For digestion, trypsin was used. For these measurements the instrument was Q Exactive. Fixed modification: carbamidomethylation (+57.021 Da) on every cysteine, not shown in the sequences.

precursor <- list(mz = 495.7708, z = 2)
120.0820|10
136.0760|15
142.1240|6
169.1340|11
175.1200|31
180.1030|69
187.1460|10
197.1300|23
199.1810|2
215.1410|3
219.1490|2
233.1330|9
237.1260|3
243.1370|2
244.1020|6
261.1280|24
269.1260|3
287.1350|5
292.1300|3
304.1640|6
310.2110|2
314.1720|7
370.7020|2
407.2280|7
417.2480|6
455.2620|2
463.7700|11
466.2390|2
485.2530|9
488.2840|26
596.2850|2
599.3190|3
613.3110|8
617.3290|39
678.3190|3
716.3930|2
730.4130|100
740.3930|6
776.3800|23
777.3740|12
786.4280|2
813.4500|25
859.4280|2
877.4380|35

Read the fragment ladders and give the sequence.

Precursor (2+) at m/z 495.7708: neutral mass 989.527 Da.

y ions in order from the C-terminus, measured from water plus a proton (19.018):
y1 175.1200: +156.1022 = R
y2 304.1640: +129.0440 = E
y3 417.2480: +113.0840 = L/I
y4 488.2840: +71.0360 = A
y5 617.3290: +129.0450 = E
y6 730.4130: +113.0840 = L/I
From the final y ion to the full peptide (MH+): 260.12 = a gap that fits L/I + M(+15.99), or P + Y (order open)

These steps get as far as <gap 260.12>LEALER, leaving the gaps open. Each L may be isoleucine.

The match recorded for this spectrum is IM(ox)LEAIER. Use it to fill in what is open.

IM(ox) weighs 260.119, for the gap of 260.12.
Whole peptide: calculated 989.522 Da, measured 989.527.

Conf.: secure, 99%
Explained peaks: 730.41 [y6], 617.33 [y5], 175.12 [y1], 488.28 [y4], 813.45 [y7-64], 261.13 [b2], 197.13 [b2-64], 463.77 [precursor-64^2], 233.13 [a2], 314.17 [internal LEA], 417.25 [y3], 304.16 [y2], 287.14 [y2-17], 215.14 [internal LE-28], 599.32 [y5-18], 243.14 [internal LE]